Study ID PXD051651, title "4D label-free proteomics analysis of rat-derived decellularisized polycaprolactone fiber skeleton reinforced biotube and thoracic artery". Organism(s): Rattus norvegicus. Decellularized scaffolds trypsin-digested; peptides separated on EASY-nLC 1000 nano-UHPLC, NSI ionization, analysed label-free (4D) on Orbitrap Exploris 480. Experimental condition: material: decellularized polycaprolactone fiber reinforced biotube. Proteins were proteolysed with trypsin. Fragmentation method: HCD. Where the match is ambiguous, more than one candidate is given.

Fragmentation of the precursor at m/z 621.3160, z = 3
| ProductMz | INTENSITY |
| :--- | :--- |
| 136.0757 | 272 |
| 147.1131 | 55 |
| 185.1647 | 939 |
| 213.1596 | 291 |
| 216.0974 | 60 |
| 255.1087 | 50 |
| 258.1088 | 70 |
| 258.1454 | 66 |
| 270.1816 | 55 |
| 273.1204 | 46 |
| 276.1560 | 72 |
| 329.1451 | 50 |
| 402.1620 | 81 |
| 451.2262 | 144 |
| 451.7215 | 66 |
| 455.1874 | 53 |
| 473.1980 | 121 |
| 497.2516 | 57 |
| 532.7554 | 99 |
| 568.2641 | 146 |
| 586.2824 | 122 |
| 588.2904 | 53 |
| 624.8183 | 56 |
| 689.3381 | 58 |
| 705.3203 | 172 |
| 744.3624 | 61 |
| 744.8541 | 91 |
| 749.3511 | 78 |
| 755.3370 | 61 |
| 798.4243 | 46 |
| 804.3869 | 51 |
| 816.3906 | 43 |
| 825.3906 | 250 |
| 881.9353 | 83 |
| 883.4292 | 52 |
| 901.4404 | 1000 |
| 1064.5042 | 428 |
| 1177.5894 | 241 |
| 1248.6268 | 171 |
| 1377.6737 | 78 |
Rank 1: VLGSQEALYPVHYEEK (very high, 99%)
Elemental formula: C85H128N20O27
Calculated mass: 1860.9258 Da
Precursor error: +0.2 ppm
Explained intensity: 92%
Neutral mass: 1860.926 Da
Fragment ions: 136.0757: Imm-Y | 147.1131: y1 | 185.1647: a2 | 213.1596: b2 | 216.0974: SQ internal | 255.1087: GSQ-18 internal | 258.1088: QE internal | 258.1454: y2-18 | 270.1816: b3 | 273.1204: GSQ internal | 276.1560: y2 | 329.1451: QEA internal | 402.1620: GSQE internal | 451.2262: y7^2 | 497.2516: YPVH internal | 532.7554: y8^2 | 568.2641: y4 | 588.2904: y15^3 | 624.8183: y10^2 | 689.3381: y11^2 | 705.3203: y5 | 744.3624: y12-18^2 | 744.8541: y12-17^2 | 755.3370: PVHYEE internal | 804.3869: y6 | 816.3906: y14-18^2 | 825.3906: y14^2 | 881.9353: y15^2 | 883.4292: y7-18 | 901.4404: y7 | 1064.5042: y8 | 1177.5894: y9 | 1248.6268: y10 | 1377.6737: y11